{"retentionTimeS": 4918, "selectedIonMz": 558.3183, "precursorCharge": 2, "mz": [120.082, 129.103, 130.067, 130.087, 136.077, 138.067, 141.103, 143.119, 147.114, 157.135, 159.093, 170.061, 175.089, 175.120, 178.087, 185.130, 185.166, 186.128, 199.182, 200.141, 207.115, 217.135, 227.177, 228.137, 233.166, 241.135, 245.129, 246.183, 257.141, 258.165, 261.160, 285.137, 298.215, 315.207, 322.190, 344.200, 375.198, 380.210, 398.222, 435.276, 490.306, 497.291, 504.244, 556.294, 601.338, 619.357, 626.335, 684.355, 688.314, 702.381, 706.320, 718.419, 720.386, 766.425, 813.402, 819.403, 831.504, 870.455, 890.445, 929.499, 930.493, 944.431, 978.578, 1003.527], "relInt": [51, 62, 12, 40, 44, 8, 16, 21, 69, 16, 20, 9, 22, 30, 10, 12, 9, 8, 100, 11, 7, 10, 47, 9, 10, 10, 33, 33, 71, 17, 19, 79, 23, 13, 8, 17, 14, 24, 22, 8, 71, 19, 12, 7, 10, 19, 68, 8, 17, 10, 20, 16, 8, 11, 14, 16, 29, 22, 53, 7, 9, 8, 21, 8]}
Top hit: HFIVEPFVK (near certain)
PTMs: none
Calculated mass: 1114.6175 Da
Precursor mass error: +4.1 ppm
Backbone bonds with an ion: 7 of 8
Source protein: ATP-citrate synthase (A0A8R2R5N8)
Organism: Bombyx mori
Residues the ladder does not order: P6-F7
Peaks accounted for: 120.082 -> immonium F, 129.103 -> y1-H2O, 130.087 -> y1-NH3, 147.114 -> y1, 217.135 -> internal PF-CO, 233.166 -> internal FI-CO, 245.129 -> internal PF, 246.183 -> y2, 257.141 -> a2, 261.160 -> internal FI, 285.137 -> b2, 344.200 -> internal PFV, 380.210 -> b3-H2O, 398.222 -> b3, 490.306 -> y4, 497.291 -> b4, 601.338 -> y5-H2O, 626.335 -> b5, 718.419 -> y6, 831.504 -> y7, 870.455 -> b7, 978.578 -> y8

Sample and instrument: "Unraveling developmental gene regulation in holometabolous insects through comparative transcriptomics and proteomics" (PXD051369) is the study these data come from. The sample analysed here came from Bombyx mori. The sample: material: whole animal; time: egg, freshly laid (white); stage: egg. enzyme=trypsin. Mass spectrometer Orbitrap Exploris 480, fragmentation HCD.